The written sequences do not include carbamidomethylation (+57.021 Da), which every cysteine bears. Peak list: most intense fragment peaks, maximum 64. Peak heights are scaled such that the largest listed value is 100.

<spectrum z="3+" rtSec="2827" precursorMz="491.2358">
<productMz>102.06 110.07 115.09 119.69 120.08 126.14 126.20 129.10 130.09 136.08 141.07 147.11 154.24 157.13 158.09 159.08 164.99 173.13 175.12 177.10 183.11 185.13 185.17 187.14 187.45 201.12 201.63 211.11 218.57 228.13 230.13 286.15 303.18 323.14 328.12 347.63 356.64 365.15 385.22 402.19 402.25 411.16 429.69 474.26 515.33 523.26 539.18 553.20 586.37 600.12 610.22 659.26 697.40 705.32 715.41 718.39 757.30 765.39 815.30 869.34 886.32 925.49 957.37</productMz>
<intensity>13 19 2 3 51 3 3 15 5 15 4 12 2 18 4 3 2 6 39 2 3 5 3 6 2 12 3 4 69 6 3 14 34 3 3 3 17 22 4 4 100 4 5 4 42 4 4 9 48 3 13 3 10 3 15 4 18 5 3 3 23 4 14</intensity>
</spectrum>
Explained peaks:
| m/z | ion |
|---|---|
| 175.12 | y1 +R |
| 303.18 | y2 +Q |
| 402.25 | y3 +V |
| 201.63 | y3^2 |
| 515.33 | y4 +I |
| 586.37 | y5 +A |
| 715.41 | y6 +E |
| 553.20 | b5 |
| 610.22 | b6 +G |
| 757.30 | b7 +F |
| 886.32 | b8 +E |
| 957.37 | b9 +A |
| 158.09 | y1-NH3 |
| 286.15 | y2-NH3 |
| 385.22 | y3-NH3 |
| 697.40 | y6-H2O |
| 159.08 | a2 |
| 157.13 | internal AI-CO |
| 185.13 | internal AI |
| 228.13 | internal VQ |
| 102.06 | imm(E) |
| 110.07 | imm(H) |
| 120.08 | imm(F) |
Proposed peptide: ADDHNGFEAIVQR (secure, 99%)
Mass error: +0.3 ppm
Intensity explained: 64%
Bonds covered: 8 of 12
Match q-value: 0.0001
Protein match: Cuticular protein 30B (Cpr30B, Q9VLB1)
Location: 79-91
Species: Drosophila melanogaster
Stretches of unproven order: A1-N5

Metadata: The sample was taken from Drosophila melanogaster. The sample: material: flight muscle. Protease used: trypsin. Instrument: Q Exactive HF, HCD.